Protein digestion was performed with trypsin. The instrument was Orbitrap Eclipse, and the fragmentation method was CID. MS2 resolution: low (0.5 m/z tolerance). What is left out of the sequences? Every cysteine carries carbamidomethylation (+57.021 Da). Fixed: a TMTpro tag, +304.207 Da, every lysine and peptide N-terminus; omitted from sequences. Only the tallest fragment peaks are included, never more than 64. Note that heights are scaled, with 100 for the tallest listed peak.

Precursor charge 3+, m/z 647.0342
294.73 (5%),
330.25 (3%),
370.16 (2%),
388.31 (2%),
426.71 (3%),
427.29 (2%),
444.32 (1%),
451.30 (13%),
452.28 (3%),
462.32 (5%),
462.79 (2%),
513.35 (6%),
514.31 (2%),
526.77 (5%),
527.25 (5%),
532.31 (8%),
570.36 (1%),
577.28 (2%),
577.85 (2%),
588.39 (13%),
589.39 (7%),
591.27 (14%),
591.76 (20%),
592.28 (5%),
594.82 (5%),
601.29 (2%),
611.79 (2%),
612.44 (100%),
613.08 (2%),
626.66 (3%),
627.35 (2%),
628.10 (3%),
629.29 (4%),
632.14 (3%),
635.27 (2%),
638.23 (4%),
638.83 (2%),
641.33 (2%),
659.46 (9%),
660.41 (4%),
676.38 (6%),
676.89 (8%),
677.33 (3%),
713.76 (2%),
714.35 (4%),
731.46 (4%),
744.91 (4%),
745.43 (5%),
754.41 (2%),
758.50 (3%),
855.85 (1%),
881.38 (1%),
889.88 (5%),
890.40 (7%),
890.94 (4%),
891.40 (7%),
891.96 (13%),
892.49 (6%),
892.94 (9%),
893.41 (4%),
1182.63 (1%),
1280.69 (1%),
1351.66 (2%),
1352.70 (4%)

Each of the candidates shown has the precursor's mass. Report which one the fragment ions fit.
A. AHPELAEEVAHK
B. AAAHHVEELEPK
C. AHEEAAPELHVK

A, i.e. AHPELAEEVAHK. Matches (b and y ions) = 20 for A, 5 for B and 6 for C.

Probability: 99%
Assignments: 451.30 = y1 | 588.39 = y2 | 294.73 = y2++ | 659.46 = y3 | 330.25 = y3++ | 758.50 = y4 | 513.35 = b2 | 462.32 = b6++ | 526.77 = b7++ | 591.27 = b8++ | 1280.69 = b9 | 676.38 = b10++ | 744.91 = b11++ | 452.28 = y1 isotope | 514.31 = b2 isotope | 589.39 = y2 isotope | 660.41 = y3 isotope